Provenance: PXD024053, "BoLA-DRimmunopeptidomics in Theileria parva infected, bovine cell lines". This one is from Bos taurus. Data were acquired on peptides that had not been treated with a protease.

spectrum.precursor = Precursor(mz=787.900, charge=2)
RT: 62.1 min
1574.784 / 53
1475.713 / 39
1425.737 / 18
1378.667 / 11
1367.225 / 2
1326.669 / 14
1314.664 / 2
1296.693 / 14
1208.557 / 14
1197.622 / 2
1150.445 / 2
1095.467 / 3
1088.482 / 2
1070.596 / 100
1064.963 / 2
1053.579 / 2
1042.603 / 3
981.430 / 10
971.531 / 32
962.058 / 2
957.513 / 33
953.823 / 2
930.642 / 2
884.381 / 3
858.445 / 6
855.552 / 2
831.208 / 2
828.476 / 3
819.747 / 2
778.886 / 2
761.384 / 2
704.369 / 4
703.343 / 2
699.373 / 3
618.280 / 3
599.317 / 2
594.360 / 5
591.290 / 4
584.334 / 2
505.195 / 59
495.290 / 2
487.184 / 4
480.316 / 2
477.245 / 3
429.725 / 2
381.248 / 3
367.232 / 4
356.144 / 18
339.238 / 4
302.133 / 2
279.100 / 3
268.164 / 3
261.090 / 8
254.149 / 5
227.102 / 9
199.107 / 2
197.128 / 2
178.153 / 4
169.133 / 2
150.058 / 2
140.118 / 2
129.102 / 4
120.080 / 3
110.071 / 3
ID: VPGILNPHEIPEEM
Assignment confidence: 99%
Theoretical neutral mass: 1573.7810 Da; Cleavages seen: 13 of 13; Neutral mass: 1573.785 Da; Order not fixed by the main ion series: none
Explained peaks: 110.07 = immonium H; 150.06 = y1+; 169.13 = a2+; 197.13 = b2+; 199.11 = internal PE-CO; 227.10 = internal PE; 254.15 = b3+; 261.09 = y2-H2O+; 268.16 = internal PGI; 279.10 = y2+; 339.24 = a4+; 356.14 = internal PEE; 367.23 = b4+; 381.25 = internal PGIL; 477.25 = internal PHEI; 480.32 = b5+; 487.18 = y4-H2O+; 495.29 = internal PGILN; 505.20 = y4+; 584.33 = b11++; 594.36 = b6+; 618.28 = y5+; 703.34 = internal PHEIPE; 704.37 = b13-H2O++; 778.89 = parent-H2O++; 828.48 = b8+; 884.38 = y7+; 957.51 = b9+; 981.43 = y8+; 1042.60 = a10+; 1053.58 = b10-NH3+; 1070.60 = b10+; 1095.47 = y9+; 1208.56 = y10+; 1296.69 = b12+; 1378.67 = y12+; 1425.74 = b13+; 1475.71 = y13+; 1574.78 = parent+